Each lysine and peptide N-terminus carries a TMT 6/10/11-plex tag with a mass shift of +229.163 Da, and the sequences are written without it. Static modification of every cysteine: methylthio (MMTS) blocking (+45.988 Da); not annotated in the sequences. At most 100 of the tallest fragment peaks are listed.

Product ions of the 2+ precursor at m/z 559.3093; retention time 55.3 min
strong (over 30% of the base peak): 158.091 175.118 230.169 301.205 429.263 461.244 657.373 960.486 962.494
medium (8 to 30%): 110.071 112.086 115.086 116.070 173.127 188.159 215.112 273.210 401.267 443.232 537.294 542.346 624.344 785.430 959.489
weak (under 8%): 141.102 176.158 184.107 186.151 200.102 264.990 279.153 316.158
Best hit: AQLDQTGR, confident, 99%
PTMs: only the fixed ones
Intensity explained: 73%
Bond coverage: 6 of 7
Neutral mass: 1116.604 Da
Residues whose order the peaks leave open: T6-G7
Annotated peaks:
m/z 112.09: imm(R-NH3)
m/z 158.09: y1-NH3+
m/z 175.12: y1+
m/z 215.11: y2-NH3+
m/z 230.17: tag ion
m/z 273.21: a1+
m/z 301.21: b1+
m/z 316.16: y3-NH3+
m/z 401.27: a2+
m/z 429.26: b2+
m/z 443.23: y4-H2O+
m/z 461.24: y4+
m/z 542.35: b3+
m/z 657.37: b4+
m/z 785.43: b5+

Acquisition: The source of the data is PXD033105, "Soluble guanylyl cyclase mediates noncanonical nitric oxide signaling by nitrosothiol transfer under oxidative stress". Species listed for the study: Mus musculus and Rattus norvegicus. Proteins were cut into peptides with trypsin. The instrument used was Q Exactive HF.